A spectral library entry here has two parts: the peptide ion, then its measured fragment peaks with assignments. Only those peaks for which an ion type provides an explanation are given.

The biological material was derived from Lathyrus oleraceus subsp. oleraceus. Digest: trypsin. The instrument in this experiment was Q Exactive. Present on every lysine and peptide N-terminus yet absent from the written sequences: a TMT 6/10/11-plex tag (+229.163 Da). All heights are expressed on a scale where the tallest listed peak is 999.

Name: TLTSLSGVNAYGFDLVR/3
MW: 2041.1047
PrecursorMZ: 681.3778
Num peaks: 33
120.081 118 imm(F)
136.076 284 imm(Y)
175.119 402 y1
186.087 98 internal NA
230.170 173 cleaved tag
257.161 93 y2-17
274.187 72 y2
320.124 246 internal GFD
331.217 243 b1
387.271 496 y3
444.302 280 b2
483.187 118 internal YGFD
502.297 113 y4
527.339 176 b3-18
545.349 495 b3
604.386 133 a4
614.371 570 b4-18
632.381 999 b4
649.366 93 y5
706.388 652 y6
717.470 168 a5
727.454 112 b5-18
745.466 333 b5
814.486 221 b6-18
832.497 405 b6
869.451 424 y7
871.512 371 b7-18
889.519 749 b7
940.488 237 y8
988.585 102 b8
1037.506 112 y9-17
1054.532 366 y9
1173.664 100 b10
Posterior probability: 99%

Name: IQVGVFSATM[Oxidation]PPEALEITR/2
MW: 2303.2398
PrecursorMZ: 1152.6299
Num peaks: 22
120.081 87 imm(F)
175.119 152 y1
195.113 70 internal PP
230.170 999 cleaved tag
276.167 53 y2
298.140 52 internal PEA
315.259 407 a1
343.254 393 b1
389.250 70 y3
395.192 95 internal PPEA
443.318 110 a2
471.313 759 b2
508.280 58 internal PPEAL
542.386 162 a3
570.380 196 b3
627.404 283 b4
637.320 95 y11^2
698.477 187 a5
702.414 144 y6
726.469 222 b5
873.539 107 b6
1025.559 169 y9
Posterior probability: 99%

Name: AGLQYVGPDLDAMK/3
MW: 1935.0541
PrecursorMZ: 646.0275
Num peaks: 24
136.076 330 imm(Y)
155.081 62 internal GP
185.092 45 internal PD-28
213.087 199 internal PD
230.170 543 cleaved tag
270.108 265 internal GPD
273.212 30 a1
301.207 88 b1
358.228 180 b2
376.275 420 y1
441.198 38 internal PDLD
443.318 164 a3
471.313 420 b3
507.316 297 y2
571.376 167 a4
578.353 371 y3
599.371 999 b4
693.379 258 y4
734.439 290 a5
762.435 448 b5
806.465 53 y5
833.507 38 a6
861.501 96 b6
918.525 66 b7
Posterior probability: 99%

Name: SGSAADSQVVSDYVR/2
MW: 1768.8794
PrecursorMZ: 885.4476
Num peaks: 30
136.076 249 imm(Y)
158.092 121 y1-17
175.119 758 y1
216.098 112 internal SQ
230.170 791 cleaved tag
235.144 158 internal YV-28
257.161 154 y2-17
263.139 89 internal YV
274.188 89 y2
289.207 182 a1
317.202 220 b1
366.128 116 internal SDY
420.224 88 y3-17
433.261 189 a3
437.250 999 y3
461.256 252 b3
504.299 151 a4
532.293 317 b4
575.335 96 a5
603.329 242 b5
718.357 784 b6
738.379 91 y6
805.393 143 b7
905.455 145 a8
933.447 553 b8
1004.519 94 a9
1032.516 163 b9
1052.541 797 y9
1333.645 143 b12
1769.887 947 precursor
Posterior probability: 99%

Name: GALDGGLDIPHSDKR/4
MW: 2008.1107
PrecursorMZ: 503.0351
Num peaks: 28
110.072 109 imm(H)
175.119 111 y1
201.123 101 internal LD-28
207.124 52 internal PH-28
229.118 55 internal LD
230.170 183 cleaved tag
235.119 199 internal PH
287.192 105 b1
330.234 189 a2
358.228 491 b2
437.178 79 internal PHSD
443.318 92 a3
471.313 364 b3
515.350 55 y2-17
532.377 600 y2
586.340 414 b4
643.361 180 b5
672.388 113 a6
682.372 101 b6-18
700.383 468 b6
717.414 52 y4-17
734.435 105 y4
871.490 256 y5
928.494 187 b8
951.523 93 y6-17
968.551 999 y6
1081.631 258 y7
1196.658 138 y8
Posterior probability: 99%